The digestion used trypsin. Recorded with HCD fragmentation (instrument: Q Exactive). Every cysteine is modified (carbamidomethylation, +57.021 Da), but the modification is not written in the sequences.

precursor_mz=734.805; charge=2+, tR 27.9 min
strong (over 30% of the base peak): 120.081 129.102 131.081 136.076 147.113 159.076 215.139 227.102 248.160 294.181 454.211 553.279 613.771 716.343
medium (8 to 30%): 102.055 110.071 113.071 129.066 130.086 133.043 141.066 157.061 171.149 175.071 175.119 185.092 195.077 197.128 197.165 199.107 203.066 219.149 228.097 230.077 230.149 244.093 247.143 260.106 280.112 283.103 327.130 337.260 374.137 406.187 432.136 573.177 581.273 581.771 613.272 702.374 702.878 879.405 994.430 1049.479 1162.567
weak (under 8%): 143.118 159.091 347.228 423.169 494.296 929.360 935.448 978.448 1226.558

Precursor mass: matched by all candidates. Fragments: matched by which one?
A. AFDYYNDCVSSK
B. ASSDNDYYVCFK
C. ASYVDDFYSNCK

B
Compare the matched b and y ions: 1 for A, 8 for B and 2 for C.

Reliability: confident, 99%
Assignments: 147.113 [y1], 294.181 [y2], 454.211 [y3], 553.279 [y4], 716.343 [y5], 879.405 [y6], 994.430 [y7], 159.076 [b2], 129.102 [y1-18], 130.086 [y1-17], 141.066 [b2-18], 228.097 [b3-18], 573.177 [b6-17], 131.081 [a2], 423.169 [int YVC], 432.136 [int SDND], 120.081 [imm F], 133.043 [imm C(cam)], 136.076 [imm Y]